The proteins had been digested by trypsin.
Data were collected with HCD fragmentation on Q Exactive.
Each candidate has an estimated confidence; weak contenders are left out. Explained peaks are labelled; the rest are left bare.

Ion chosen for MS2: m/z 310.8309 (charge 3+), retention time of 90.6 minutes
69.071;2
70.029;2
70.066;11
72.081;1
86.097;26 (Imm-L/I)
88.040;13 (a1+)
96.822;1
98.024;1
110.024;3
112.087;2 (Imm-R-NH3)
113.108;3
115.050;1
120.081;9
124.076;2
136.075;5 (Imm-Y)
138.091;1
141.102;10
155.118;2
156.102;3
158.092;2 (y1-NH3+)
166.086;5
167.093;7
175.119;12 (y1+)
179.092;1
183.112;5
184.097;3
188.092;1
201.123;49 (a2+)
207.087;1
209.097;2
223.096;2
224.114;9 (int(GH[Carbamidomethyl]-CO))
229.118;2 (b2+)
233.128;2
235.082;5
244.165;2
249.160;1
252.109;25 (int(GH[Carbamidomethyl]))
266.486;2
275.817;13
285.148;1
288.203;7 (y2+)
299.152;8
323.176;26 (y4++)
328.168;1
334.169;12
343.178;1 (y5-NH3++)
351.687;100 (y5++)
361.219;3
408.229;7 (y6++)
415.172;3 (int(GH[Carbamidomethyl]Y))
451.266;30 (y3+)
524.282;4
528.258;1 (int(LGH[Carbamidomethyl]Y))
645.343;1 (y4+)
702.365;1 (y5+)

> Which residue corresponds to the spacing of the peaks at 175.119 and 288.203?
The gap amounts to 113.084; the matching residue is leucine or isoleucine (L/I) at residue mass 113.084.

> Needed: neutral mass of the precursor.
Mass (neutral) 929.471 Da, computed as (m/z − 1.00728) × 3.

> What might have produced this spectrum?
DLGH[Carbamidomethyl]YLR - 90%

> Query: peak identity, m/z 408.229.
At m/z 408.229: y6++, corresponding to the last 6 residues (LGHYLR), charge 2+.

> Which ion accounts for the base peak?
The signal at m/z 351.687 is annotated y5++: the last 5 residues (GHYLR), charge 2+.

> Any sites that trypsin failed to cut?
None were missed.